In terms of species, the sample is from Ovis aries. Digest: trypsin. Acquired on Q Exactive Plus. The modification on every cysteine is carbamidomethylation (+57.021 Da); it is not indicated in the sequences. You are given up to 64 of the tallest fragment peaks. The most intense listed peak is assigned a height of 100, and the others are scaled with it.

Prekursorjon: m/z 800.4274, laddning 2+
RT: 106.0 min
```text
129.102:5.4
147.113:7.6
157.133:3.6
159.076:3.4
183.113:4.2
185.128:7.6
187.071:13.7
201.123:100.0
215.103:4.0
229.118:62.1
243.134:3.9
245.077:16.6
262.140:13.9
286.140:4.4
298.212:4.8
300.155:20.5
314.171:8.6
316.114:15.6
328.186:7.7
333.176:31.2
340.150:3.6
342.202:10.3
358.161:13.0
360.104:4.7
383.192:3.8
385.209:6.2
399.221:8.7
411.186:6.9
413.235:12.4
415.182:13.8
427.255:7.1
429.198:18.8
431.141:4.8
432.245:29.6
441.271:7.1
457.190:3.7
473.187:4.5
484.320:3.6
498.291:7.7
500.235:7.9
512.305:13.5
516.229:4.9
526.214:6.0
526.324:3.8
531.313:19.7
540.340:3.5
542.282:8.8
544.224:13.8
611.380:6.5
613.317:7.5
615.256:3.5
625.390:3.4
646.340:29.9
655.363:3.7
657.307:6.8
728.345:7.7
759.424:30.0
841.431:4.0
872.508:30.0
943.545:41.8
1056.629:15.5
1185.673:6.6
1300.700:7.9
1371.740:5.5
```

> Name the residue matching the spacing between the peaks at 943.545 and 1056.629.
The match is leucine or isoleucine (L/I): gap 113.084, residue mass 113.084.

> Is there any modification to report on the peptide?
No, none to report.

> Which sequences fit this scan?
DLADELALIDVVADK
Confidence in the match: secure

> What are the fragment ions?
147.113 (y1); 262.140 (y2); 333.176 (y3); 432.245 (y4); 531.313 (y5); 646.340 (y6); 759.424 (y7); 872.508 (y8); 943.545 (y9); 1056.629 (y10); 1185.673 (y11); 1300.700 (y12); 1371.740 (y13); 229.118 (b2); 300.155 (b3); 415.182 (b4); 544.224 (b5); 657.307 (b6); 728.345 (b7); 841.431 (b8); 129.102 (y1-18); 526.214 (b5-18); 201.123 (a2); 516.229 (a5); 157.133 (internal-LA-28); 159.076 (internal-AD-28); 185.128 (internal-LA); 187.071 (internal-AD); 215.103 (internal-DV); 243.134 (internal-EL); 245.077 (internal-DE); 286.140 (internal-VAD); 298.212 (internal-LAL); 314.171 (internal-ELA); 316.114 (internal-ADE); 328.186 (internal-IDV); 340.150 (internal-DEL-18); 342.202 (internal-LID); 358.161 (internal-DEL); 385.209 (internal-DVVA); 427.255 (internal-ELAL); 429.198 (internal-LADE); 441.271 (internal-LIDV)